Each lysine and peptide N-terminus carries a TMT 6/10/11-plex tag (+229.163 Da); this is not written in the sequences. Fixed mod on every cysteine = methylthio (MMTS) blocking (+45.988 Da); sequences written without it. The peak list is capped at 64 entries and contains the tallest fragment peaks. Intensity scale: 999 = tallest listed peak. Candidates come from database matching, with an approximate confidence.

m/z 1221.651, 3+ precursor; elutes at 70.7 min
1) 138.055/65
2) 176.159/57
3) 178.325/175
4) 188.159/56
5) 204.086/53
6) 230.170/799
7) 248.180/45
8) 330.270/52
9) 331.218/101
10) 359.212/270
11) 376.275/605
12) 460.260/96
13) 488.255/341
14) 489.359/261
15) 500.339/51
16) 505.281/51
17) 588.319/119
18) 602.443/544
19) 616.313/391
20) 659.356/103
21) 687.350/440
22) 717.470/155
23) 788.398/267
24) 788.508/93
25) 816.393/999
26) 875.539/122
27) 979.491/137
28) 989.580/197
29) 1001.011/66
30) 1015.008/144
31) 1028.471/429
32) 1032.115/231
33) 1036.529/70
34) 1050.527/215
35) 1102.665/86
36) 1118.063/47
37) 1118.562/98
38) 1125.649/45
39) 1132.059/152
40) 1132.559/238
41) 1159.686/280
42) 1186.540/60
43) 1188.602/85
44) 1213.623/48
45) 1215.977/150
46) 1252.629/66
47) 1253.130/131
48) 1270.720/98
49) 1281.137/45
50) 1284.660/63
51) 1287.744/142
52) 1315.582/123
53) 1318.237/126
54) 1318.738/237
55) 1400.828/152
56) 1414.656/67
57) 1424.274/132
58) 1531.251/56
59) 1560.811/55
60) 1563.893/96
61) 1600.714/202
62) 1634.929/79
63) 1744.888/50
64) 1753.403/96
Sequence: EEQAEPDGTEVADKAAYLQGLNSADLLK
Estimated probability: 0.99
Molecular formula: C151[13C]12H263N36[15N]3O55 | Matched intensity: 89% | Backbone bonds with an ion: 24 of 27 | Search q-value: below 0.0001 | From protein: Myosin-2 (Myh2, G3UW82) | Residues: 373-400 | Order not shown by the fragments: P6-D7, G8-T9, A12-D13
Annotated peaks: 816.393 -> b5, 230.170 -> whole tag, 376.275 -> y1, 602.443 -> y3, 687.350 -> b4, 1028.471 -> b7, 616.313 -> b3, 488.255 -> b2, 1159.686 -> y9, 359.212 -> b1, 788.398 -> a5, 489.359 -> y2, 1132.559 -> b17++ 13C, 1318.738 -> y21++ 13C, 1032.115 -> y15++, 1050.527 -> b16++, 1600.714 -> b13, 989.580 -> y7, 717.470 -> y4, 1400.828 -> y11, 1132.059 -> b17++, 1215.977 -> precursor-NH3+++, 1015.008 -> b15++, 1287.744 -> y10, 979.491 -> b14++, 1424.274 -> y23++, 1253.130 -> b19++ 13C, 1318.237 -> y21++, 1315.582 -> b10, 875.539 -> y6, 588.319 -> a3, 659.356 -> a4, 331.218 -> a1, 1270.720 -> y10-NH3, 1563.893 -> y12, 460.260 -> a2, 788.508 -> y5, 1102.665 -> y8, 1188.602 -> b18++, 1634.929 -> y13, 1414.656 -> b11, 1252.629 -> b19++, 1186.540 -> b9, 1531.251 -> b25++, 500.339 -> internal KAA, 1281.137 -> b20++

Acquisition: Species: Mus musculus. The proteins had been digested by trypsin. The experiment used Orbitrap Fusion Lumos as its mass spectrometer.